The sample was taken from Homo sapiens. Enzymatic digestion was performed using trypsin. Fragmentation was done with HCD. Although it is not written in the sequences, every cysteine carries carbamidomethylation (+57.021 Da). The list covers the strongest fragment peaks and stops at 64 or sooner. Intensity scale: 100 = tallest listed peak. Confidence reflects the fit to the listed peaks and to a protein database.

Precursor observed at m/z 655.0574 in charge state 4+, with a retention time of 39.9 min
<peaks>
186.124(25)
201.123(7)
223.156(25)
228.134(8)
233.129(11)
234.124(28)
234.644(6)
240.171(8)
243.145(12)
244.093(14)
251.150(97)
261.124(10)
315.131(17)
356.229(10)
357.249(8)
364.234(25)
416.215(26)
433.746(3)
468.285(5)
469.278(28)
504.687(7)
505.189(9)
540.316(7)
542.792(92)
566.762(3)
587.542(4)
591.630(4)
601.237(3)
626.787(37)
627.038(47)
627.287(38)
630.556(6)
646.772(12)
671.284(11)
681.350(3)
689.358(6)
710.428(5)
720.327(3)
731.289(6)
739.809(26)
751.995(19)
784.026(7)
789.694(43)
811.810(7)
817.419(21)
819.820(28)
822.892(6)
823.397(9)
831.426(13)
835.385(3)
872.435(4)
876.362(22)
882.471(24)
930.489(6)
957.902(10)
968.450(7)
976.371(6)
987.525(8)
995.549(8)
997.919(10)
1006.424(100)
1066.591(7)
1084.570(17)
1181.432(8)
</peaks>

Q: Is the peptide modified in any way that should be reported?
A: None.

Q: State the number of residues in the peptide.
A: It contains 22 residues.

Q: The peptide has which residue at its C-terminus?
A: Arginine (R)

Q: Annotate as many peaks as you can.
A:
int GK: 186.124
a2: 223.156
int LGG: 228.134
int PY-CO: 233.129
y3++: 234.644
int GGK: 243.145
b2: 251.150
int PY: 261.124
int LGGK: 356.229
b3: 364.234
y6++: 416.215
b8++: 433.746
y3: 468.285
y9++: 566.762
y21++++: 626.787
y21++++ iso1: 627.038
y21++++ iso2: 627.287
y10++: 646.772
y16+++: 671.284
y12-NH3++: 731.289
y12++: 739.809
y19+++: 751.995
y20+++: 789.694
y13++: 819.820
y6: 831.426
y21+++: 835.385
y14++: 876.362
y15++: 957.902
y16-NH3++: 997.919
y16++: 1006.424

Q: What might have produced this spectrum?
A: IHLGGKPYLCGECGEDFSEHRR
Chance of being right: 0.99
Apparently also in the isolation window: DQALGDGIAPPQK (2+), giving b2 244.093, b3 315.131, y4 469.278, y5 540.316, y9 882.471, y10 995.549, y11 1066.591